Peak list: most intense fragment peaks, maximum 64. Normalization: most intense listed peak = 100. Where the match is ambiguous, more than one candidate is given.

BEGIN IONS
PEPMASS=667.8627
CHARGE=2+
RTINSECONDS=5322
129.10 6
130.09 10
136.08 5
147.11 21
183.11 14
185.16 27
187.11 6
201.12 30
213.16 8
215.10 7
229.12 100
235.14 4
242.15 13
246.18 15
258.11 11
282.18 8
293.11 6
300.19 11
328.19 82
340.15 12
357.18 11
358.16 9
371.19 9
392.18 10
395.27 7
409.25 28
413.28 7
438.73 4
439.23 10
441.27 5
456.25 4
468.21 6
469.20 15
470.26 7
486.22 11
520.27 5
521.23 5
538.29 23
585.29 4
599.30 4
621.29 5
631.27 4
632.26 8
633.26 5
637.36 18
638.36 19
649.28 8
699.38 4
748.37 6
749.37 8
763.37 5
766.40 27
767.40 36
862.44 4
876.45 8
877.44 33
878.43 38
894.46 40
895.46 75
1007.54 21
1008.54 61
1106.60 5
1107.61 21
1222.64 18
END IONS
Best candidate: LDVIQEVEYVK (confidence 99%)
Precursor mass error: -1.6 ppm | Explained intensity: 61% | Bond coverage: 9 of 10 | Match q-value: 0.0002 | Precursor neutral mass: 1333.711 Da | Order not fixed by the main ion series: L1-D2
Peak assignments: 147.11 (y1), 246.18 (y2), 409.25 (y3), 538.29 (y4), 637.36 (y5), 766.40 (y6), 894.46 (y7), 1007.54 (y8), 1106.60 (y9), 229.12 (b2), 328.19 (b3), 441.27 (b4), 129.10 (y1-H2O), 130.09 (y1-NH3), 520.27 (y4-H2O), 749.37 (y6-NH3), 876.45 (y7-H2O), 877.44 (y7-NH3), 438.73 (y7-H2O++), 201.12 (a2), 300.19 (a3), 413.28 (a4), 185.16 (internal-VI-CO), 187.11 (internal-DV-CO), 213.16 (internal-VI), 215.10 (internal-DV), 242.15 (internal-IQ), 258.11 (internal-QE), 293.11 (internal-EY), 357.18 (internal-QEV), 371.19 (internal-IQE), 392.18 (internal-VEY), 456.25 (internal-DVIQ), 470.26 (internal-VIQE), 486.22 (internal-QEVE), 521.23 (internal-EVEY), 136.08 (immonium Y)

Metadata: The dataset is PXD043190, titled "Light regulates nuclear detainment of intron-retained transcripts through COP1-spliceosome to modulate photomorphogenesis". Sample: Arabidopsis thaliana. The sample: genotype: DCS2 overexpression (YFP tag); treatment: immunoprecipitation bait DCS2 (YFP tag). The proteins had been digested by trypsin. Spectra were acquired by HCD fragmentation; the instrument was Orbitrap Fusion.